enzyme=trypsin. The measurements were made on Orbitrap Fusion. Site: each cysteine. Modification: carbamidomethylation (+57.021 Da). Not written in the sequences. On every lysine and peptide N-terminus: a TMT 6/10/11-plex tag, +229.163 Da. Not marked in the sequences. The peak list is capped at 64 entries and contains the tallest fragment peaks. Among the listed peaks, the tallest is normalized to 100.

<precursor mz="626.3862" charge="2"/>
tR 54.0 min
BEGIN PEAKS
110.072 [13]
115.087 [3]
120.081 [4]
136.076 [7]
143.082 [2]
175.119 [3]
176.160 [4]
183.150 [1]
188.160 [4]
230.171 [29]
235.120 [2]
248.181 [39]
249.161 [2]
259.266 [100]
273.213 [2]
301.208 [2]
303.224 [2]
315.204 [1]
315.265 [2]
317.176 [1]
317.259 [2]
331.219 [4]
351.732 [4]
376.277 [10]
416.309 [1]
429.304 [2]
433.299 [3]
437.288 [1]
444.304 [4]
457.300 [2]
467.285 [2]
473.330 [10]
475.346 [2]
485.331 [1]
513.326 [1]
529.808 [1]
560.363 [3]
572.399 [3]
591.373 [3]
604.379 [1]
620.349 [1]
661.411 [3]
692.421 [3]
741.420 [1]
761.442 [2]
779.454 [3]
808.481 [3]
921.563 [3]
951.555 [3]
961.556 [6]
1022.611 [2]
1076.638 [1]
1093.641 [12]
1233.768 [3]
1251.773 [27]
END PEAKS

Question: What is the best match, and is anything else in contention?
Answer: TLFTSPK
Est. probability: 99%

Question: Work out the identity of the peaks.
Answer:
230.171  cleaved tag
1251.773  precursor
473.330  y2
376.277  y1
331.219  b1
444.304  b2
120.081  immonium F
560.363  y3
661.411  y4
779.454  b5
591.373  b3
692.421  b4
808.481  y5
921.563  y6
303.224  a1
761.442  b5-H2O
416.309  a2

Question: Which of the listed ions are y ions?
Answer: y1, y2, y3, y4, y5 and y6.